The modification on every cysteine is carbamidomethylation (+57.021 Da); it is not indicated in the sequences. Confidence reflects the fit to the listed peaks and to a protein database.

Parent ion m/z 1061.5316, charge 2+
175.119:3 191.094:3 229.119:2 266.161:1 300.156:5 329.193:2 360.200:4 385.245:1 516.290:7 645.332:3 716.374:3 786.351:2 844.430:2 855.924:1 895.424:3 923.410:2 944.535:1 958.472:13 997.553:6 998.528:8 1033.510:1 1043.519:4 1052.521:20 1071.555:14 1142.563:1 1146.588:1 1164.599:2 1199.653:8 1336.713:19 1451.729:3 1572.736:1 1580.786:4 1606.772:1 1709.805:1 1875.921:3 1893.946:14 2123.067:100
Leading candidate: LDALEEDHKINQAEGVGQR, probability 99%
Modified residues: none
Molecular formula: C88H144N28O33
Mass error: +1.7 ppm
Share of listed intensity explained: 51%
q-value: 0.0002
Source protein: Ski2-like helicase (SRIMR7_33485, A0ABY3ZA98)
Residues: 844-862
Protein's organism: Streptomyces rimosus
Precursor neutral mass: 2121.049 Da
Identified fragments: p-H2O++ (1052.52); y12+ (1336.71); y17+ (1893.95); y10+ (1071.56); y9+ (958.47); y11+ (1199.65); y5+ (516.29); b3+ (300.16); y14+ (1580.79); y3+ (360.20); y13+ (1451.73); y1+ (175.12); y17-H2O+ (1875.92); y7+ (716.37); a8+ (895.42); y6+ (645.33); y8+ (844.43); b8+ (923.41); b10+ (1164.60); b7+ (786.35); b2+ (229.12); b10-H2O+ (1146.59); internal-HK (266.16); b14+ (1606.77)

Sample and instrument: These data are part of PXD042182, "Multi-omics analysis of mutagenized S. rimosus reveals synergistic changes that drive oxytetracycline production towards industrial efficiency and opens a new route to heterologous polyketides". Sample organism: Streptomyces rimosus subsp. rimosus. Conditions of this sample: material: cells. The protease used was trypsin. Analysis was carried out on Q Exactive HF. Fragments with a clear isotope pattern were recalculated as singly charged ions.